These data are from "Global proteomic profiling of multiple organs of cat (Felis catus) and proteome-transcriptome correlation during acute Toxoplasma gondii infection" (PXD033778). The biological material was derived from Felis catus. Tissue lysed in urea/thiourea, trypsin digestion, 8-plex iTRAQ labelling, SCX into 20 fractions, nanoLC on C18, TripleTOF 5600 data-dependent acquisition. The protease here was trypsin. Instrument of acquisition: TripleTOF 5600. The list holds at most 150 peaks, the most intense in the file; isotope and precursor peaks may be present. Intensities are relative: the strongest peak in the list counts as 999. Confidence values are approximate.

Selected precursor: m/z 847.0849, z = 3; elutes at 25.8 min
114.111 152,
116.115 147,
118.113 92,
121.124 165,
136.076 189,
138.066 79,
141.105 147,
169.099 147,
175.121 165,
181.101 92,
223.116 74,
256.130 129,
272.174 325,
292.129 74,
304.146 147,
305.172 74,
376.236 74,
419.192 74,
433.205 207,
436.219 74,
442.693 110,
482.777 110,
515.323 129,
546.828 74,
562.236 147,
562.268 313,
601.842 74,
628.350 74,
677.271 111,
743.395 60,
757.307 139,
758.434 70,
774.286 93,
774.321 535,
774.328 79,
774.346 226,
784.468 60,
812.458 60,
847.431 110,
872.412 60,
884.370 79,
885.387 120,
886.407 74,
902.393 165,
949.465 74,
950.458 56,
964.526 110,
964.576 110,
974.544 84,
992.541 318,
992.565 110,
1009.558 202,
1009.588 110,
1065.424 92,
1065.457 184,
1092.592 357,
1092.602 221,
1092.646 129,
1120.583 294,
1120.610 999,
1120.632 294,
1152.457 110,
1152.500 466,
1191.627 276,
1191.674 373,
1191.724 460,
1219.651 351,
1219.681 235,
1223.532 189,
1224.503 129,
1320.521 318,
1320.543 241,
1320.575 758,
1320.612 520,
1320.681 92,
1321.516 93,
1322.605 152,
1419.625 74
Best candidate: [iTRAQ8plex]-ARPEAYQVPASYQPDEEER (0.99)
Calculated mass: 2538.2293 Da
Mass error: +1.4 ppm
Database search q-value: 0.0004
Protein: RanBP-type and C3HC4-type zinc finger-containing protein 1 (RBCK1, A0ABI8AH25)
Marked peaks: 114.111: reporter ion | 116.115: reporter ion | 118.113: reporter ion | 136.076: imm(Y) | 175.121: y1 | 256.130: internal PAS | 419.192: internal PASY | 433.205: y3 | 442.693: y7-H2O^2 | 515.323: b2-NH3 | 562.236: y4 | 677.271: y5 | 757.307: y6-NH3 | 758.434: b4 | 774.328: y6 | 774.346: y13^2 | 812.458: b5-NH3 | 884.370: y7-H2O | 902.393: y7 | 974.544: b6-H2O | 992.541: b6 | 1065.457: y8 | 1120.610: b7 | 1152.500: y9 | 1191.674: a8 | 1219.681: b8 | 1223.532: y10 | 1320.575: y11 | 1419.625: y12